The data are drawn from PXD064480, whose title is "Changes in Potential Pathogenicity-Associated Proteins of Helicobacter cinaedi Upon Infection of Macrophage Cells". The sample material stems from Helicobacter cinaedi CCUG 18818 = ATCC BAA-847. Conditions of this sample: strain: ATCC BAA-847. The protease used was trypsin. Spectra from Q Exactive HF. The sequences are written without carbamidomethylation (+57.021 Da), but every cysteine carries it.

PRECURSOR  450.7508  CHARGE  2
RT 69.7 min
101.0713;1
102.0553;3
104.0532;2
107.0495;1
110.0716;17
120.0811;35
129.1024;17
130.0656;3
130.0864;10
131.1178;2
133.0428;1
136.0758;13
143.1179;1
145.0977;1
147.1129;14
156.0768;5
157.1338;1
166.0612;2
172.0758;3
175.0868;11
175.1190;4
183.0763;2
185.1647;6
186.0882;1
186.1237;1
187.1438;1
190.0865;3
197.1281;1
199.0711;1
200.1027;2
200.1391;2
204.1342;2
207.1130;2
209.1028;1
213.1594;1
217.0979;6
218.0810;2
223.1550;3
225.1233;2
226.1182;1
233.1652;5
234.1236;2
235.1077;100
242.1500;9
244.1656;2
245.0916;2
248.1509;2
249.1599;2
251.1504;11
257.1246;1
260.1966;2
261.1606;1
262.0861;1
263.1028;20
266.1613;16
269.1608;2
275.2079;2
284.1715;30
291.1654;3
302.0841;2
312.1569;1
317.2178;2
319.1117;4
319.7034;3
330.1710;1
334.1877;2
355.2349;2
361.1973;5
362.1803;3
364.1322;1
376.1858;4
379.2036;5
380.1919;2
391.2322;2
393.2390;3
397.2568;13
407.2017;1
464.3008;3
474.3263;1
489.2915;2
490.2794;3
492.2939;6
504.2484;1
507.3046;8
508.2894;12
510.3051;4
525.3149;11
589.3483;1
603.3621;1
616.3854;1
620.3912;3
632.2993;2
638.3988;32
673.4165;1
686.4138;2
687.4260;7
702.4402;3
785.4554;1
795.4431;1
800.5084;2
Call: DFLQIHK
Estimated confidence: 0.99
Runners-up: none
Molecular formula: C42H65N11O11
Calculated monoisotopic mass: 899.4865 Da
Mass error: +0.6 ppm
Bond coverage: 6 of 6
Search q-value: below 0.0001
Protein: UDP-N-acetylglucosamine 1-carboxyvinyltransferase (murA, A0AAI8MMJ4)
Residues: 2-8
Taxon: Helicobacter cinaedi
Measured neutral mass: 899.487 Da
Residues whose order the peaks leave open: none
Fragment annotation: 101.0713 = Imm-Q, 110.0716 = Imm-H, 120.0811 = Imm-F, 129.1024 = y1-H2O, 130.0864 = y1-NH3, 147.1129 = y1, 223.1550 = internal IH-CO, 233.1652 = internal FL-CO, 235.1077 = a2, 242.1500 = internal LQ, 245.0916 = b2-H2O, 251.1504 = internal IH, 261.1606 = internal FL, 263.1028 = b2, 266.1613 = y2-H2O, 284.1715 = y2, 319.7034 = y5++, 355.2349 = internal LQI, 376.1858 = b3, 393.2390 = y6++, 397.2568 = y3, 492.2939 = internal LQIH, 504.2484 = b4, 507.3046 = y4-H2O, 508.2894 = y4-NH3, 525.3149 = y4, 638.3988 = y5